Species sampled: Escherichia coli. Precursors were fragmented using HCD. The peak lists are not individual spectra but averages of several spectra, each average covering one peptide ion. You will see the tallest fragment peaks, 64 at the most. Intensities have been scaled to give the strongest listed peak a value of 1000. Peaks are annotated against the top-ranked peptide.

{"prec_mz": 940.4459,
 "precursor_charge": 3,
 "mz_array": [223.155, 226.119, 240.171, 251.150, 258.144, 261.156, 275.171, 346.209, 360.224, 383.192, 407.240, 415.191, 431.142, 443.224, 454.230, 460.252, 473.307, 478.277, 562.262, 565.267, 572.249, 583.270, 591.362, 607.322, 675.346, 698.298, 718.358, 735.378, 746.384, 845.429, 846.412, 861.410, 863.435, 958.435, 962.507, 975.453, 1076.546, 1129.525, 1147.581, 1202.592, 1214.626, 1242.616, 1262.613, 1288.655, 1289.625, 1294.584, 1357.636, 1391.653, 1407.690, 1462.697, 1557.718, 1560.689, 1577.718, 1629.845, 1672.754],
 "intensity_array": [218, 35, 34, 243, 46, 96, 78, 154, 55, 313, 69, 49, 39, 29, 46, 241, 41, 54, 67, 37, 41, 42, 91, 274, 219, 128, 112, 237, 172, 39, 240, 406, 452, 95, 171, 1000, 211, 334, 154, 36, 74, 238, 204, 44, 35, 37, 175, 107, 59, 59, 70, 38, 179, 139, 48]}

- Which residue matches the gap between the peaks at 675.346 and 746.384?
  Difference 71.038, in line with alanine (A) (residue mass 71.037).

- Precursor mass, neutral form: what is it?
  A neutral mass of 2818.316 Da follows from (m/z − 1.00728) × 3.

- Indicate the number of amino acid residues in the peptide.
  25 amino acid residues.

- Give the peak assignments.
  {"275.171": "y2", "346.209": "y3", "460.252": "y4", "607.322": "y5", "735.378": "y6", "863.435": "y7", "962.507": "y8", "1076.546": "y9", "1147.581": "y10", "1262.613": "y11", "1391.653": "y12", "1462.697": "y13", "1577.718": "y14", "415.191": "b3", "562.262": "b4", "675.346": "b5", "746.384": "b6", "861.410": "b7", "975.453": "b8", "1129.525": "b10", "565.267": "b10^2+", "1242.616": "b11", "1357.636": "b12", "1557.718": "b14", "1672.754": "b15", "258.144": "y2-NH3", "443.224": "y4-NH3", "718.358": "y6-NH3", "846.412": "y7-NH3", "1560.689": "y14-NH3", "958.435": "b8-NH3", "1214.626": "a11", "261.156": "internal-FL", "383.192": "internal-PGID", "431.142": "internal-DAED", "454.230": "internal-PGIDA", "583.270": "internal-PGIDAE"}

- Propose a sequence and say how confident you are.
  REEFLADNPGIDAEDANVQQFNAQK [0.99]